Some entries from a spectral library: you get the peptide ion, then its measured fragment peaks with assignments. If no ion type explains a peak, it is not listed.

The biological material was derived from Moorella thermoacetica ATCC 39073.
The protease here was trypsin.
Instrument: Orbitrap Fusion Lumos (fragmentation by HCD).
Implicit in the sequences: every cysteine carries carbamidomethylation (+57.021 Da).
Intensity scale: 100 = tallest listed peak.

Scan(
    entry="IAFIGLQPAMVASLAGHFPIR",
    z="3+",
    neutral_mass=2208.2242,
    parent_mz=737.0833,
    peaks=[(120.081, 86, "immonium F"), (157.134, 31, "a2"), (169.098, 27, "int PA"), (175.119, 30, "y1"), (185.129, 75, "b2"), (299.172, 20, "int GLQ"), (300.138, 32, "int PAM"), (318.181, 21, "int FIG"), (332.197, 59, "b3"), (385.256, 33, "y3"), (532.324, 29, "y4"), (726.408, 54, "y6"), (733.901, 84, "y14 2+"), (734.401, 94, "y14 2+ 13C"), (788.920, 40, "y15-H2O 2+"), (789.424, 64, "y15-NH3 2+"), (797.442, 57, "y7"), (910.521, 22, "y8"), (997.558, 56, "y9"), (1068.596, 100, "y10"), (1167.661, 51, "y11"), (1298.699, 28, "y12"), (1466.796, 100, "y14")]
)
Confidence in the match: 99%